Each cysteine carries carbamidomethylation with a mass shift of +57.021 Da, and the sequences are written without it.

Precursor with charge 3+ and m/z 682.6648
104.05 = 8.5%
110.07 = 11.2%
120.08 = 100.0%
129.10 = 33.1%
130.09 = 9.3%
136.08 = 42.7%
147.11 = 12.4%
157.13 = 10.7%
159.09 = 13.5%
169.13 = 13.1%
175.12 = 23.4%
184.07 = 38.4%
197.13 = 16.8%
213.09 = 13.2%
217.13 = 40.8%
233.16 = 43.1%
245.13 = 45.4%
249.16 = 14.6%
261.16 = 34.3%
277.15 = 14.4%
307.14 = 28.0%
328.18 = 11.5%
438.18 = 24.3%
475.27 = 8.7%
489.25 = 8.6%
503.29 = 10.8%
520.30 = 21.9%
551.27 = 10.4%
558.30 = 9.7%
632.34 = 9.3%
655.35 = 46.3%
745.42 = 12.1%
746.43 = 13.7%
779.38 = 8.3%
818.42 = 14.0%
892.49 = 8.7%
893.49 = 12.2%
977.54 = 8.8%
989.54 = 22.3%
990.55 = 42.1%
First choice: KFPFPFPDGSFDLIMCK (90%)
Modifications: only the fixed ones
Elemental formula: C98H140N20O24S2
Theoretical neutral mass: 2044.9791 Da
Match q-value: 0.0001
Annotated peaks:
147.11 y1
307.14 y2
438.18 y3
551.27 y4
779.38 y6
520.30 b4
129.10 y1-H2O
130.09 y1-NH3
489.25 internal-FPFP
104.05 imm. M
120.08 imm. F

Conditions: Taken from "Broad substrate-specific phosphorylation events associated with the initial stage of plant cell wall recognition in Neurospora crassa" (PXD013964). Sample from Neurospora crassa. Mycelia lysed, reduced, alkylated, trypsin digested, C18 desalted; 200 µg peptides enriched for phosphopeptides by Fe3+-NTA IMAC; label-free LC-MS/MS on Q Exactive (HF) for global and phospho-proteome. Recorded for this sample: strain: FGSC 2489; genotype: wild type; medium: Vogel's salts, pre-grown on 2% sucrose; treatment: D-xylose; dose: 2 mM; time: 2 minute. The protease used was trypsin.